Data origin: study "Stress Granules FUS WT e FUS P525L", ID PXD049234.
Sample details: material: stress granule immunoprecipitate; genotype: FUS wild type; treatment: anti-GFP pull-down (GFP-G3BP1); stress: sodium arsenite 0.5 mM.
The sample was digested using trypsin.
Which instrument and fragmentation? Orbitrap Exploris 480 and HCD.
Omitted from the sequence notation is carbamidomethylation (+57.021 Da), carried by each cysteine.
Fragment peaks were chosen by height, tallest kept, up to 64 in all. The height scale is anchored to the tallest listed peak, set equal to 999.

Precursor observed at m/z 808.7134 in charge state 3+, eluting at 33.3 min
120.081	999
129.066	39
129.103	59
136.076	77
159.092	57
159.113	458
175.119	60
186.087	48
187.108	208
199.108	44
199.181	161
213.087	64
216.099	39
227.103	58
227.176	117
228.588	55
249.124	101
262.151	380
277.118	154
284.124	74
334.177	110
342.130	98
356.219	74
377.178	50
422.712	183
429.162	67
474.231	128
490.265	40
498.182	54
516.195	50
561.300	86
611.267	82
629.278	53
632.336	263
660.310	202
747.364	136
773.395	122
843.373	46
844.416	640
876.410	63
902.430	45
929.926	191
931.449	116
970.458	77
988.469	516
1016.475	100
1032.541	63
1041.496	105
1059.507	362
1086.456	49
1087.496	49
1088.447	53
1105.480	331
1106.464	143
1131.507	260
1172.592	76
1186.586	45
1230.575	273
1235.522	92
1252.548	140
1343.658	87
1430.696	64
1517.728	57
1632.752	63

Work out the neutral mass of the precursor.
That works out to 2423.118 Da: (m/z − 1.00728) × 3.

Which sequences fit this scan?
1) ILEYNNENDFLAGSPDAAIDSR (confidence 99%)

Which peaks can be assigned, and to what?
120.081: F immonium
129.066: int. AG
136.076: Y immonium
175.119: y(1)
199.181: a(2)
213.087: int. PD
216.099: int. AGS
227.176: b(2)
262.151: y(2)
284.124: int. PDA
356.219: b(3)
377.178: y(3)
422.712: y(8)^2
490.265: y(4)
561.300: y(5)
632.336: y(6)
747.364: b(6)
844.416: y(8)
876.410: b(7)
931.449: y(9)
970.458: y(10)-18
988.469: y(10)
1041.496: y(11)-18
1059.507: y(11)
1088.447: b(9)-17
1105.480: b(9)
1172.592: y(12)
1235.522: b(10)-17
1252.548: b(10)